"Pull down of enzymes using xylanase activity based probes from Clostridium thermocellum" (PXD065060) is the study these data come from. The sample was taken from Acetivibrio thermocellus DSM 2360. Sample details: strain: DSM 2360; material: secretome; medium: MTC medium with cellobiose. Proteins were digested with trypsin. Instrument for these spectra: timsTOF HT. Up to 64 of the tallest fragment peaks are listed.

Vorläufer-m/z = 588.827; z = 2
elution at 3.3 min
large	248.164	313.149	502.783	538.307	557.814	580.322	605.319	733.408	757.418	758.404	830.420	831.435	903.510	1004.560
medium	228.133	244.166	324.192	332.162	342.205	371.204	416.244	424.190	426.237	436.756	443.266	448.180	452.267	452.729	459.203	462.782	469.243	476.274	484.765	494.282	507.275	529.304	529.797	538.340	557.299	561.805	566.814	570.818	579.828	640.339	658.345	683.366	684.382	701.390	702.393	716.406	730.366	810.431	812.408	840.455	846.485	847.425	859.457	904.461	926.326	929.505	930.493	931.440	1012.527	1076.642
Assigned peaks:
m/z 248.164: y2+
m/z 476.274: y4+
m/z 605.319: y5+
m/z 733.408: y6+
m/z 846.485: y7+
m/z 903.510: y8+
m/z 452.267: y8++
m/z 1004.560: y9+
m/z 502.783: y9++
m/z 538.307: y10++
m/z 701.390: b7+
m/z 830.420: b8+
m/z 929.505: b9+
m/z 443.266: y8-H2O++
m/z 494.282: y9-NH3++
m/z 529.304: y10-H2O++
m/z 529.797: y10-NH3++
m/z 313.149: b4-H2O+
m/z 426.237: b5-H2O+
m/z 683.366: b7-H2O+
m/z 812.408: b8-H2O+
m/z 1012.527: b10-H2O+
m/z 579.828: prec-H2O++
m/z 580.322: prec-NH3++
Candidates:
#1 TATGLKEEVTK - 99%
Modified residues: none; Molecular formula: C50H89N13O19; Theoretical neutral mass: 1175.6398 Da; Share of listed intensity explained: 51%; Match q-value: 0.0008; Taxon: Acetivibrio thermocellus; Neutral mass: 1175.639 Da; Order taken from the database: T10-K11